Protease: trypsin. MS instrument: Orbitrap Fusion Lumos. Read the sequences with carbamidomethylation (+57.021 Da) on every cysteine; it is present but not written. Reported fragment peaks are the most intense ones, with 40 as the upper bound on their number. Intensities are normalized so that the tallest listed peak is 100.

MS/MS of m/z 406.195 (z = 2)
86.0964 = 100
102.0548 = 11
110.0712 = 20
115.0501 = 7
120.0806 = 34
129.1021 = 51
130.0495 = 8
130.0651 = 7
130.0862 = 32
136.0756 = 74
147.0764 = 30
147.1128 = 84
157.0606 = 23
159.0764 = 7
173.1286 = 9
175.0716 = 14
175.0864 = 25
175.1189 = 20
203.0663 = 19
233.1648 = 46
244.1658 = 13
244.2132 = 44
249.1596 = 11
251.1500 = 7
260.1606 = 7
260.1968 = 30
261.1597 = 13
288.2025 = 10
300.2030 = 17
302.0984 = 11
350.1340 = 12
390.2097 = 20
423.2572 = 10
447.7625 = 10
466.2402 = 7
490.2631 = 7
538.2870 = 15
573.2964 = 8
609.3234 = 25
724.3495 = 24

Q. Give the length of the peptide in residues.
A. Its length is 7 residues.

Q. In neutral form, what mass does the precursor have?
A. Applying (m/z − 1.00728) × 2 yields 810.375 Da.

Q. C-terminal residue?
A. That is lysine (K).

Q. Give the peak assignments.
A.
86.10 → immonium L/I
129.10 → y1-H2O
130.09 → y1-NH3
136.08 → immonium Y
147.11 → y1
175.07 → a2
203.07 → b2
260.20 → y2
302.10 → int. N(deam)AD
350.13 → int. ADY
423.26 → y3
538.29 → y4
609.32 → y5
724.35 → y6

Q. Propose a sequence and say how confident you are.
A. {"SN(deam)ADYLK": 0.99}